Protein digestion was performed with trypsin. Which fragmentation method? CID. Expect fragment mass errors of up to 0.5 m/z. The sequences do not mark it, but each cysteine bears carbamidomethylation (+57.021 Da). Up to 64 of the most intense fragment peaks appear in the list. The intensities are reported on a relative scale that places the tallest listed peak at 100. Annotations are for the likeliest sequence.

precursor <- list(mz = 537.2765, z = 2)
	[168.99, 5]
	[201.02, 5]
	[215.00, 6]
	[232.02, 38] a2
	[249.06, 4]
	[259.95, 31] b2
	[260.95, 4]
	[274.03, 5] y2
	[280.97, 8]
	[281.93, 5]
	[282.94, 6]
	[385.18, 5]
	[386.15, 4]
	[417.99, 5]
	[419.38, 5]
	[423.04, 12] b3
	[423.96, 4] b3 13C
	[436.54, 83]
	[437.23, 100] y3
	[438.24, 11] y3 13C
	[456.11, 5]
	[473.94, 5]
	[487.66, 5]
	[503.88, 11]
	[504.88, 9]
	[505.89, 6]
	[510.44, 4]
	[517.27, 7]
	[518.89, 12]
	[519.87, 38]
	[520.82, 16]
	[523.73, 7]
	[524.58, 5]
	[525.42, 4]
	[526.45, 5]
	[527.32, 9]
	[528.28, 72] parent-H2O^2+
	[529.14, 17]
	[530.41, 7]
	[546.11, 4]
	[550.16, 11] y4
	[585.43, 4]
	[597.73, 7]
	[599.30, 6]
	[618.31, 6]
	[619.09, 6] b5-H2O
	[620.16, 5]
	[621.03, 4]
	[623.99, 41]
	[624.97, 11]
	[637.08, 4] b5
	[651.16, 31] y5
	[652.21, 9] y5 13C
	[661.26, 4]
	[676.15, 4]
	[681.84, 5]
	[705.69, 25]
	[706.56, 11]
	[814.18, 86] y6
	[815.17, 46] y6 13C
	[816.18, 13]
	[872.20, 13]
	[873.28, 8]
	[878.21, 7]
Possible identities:
  CVYTLYVR (75%)
  CVYTIYVR (20%)
Neutral mass: 1072.538 Da